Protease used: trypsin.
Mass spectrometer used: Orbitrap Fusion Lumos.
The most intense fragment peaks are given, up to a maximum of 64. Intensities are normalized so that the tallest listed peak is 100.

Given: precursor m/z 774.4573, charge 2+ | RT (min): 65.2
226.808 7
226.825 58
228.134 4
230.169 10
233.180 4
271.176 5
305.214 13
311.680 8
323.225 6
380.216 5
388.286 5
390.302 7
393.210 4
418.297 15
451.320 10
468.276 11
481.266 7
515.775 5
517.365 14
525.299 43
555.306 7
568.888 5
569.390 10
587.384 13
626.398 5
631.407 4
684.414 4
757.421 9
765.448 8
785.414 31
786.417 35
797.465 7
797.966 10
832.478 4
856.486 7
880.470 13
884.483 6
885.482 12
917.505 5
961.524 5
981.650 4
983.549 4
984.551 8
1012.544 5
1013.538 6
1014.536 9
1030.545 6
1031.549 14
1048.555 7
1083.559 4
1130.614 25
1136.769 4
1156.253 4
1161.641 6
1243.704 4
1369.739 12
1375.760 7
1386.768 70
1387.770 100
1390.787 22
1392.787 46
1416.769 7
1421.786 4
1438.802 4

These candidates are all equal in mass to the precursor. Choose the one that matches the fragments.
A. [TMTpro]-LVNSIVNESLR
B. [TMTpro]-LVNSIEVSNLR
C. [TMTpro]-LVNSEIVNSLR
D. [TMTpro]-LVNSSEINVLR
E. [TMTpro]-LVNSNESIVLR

Answer: E

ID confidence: 99%
What each peak is: 271.176 is y2-NH3 | 305.214 is whole tag | 390.302 is a1 | 418.297 is b1 | 517.365 is b2 | 587.384 is y5 | 631.407 is b3 | 765.448 is p-H2O++ | 832.478 is b5 | 917.505 is y8 | 961.524 is b6 | 1013.538 is y9-H2O | 1030.545 is b7-H2O | 1031.549 is y9 | 1048.555 is b7 | 1130.614 is y10 | 1161.641 is b8
Likely co-fragmented peptide: [TMTpro]-YGPYVQLGDVTPEDDK[TMTpro]PK[TMTpro]R, 4+, precursor 773.18. Ions: 525.299 is b2 | 785.414 is b4 | 884.483 is b5 | 1012.544 is b6 | 1136.769 is y4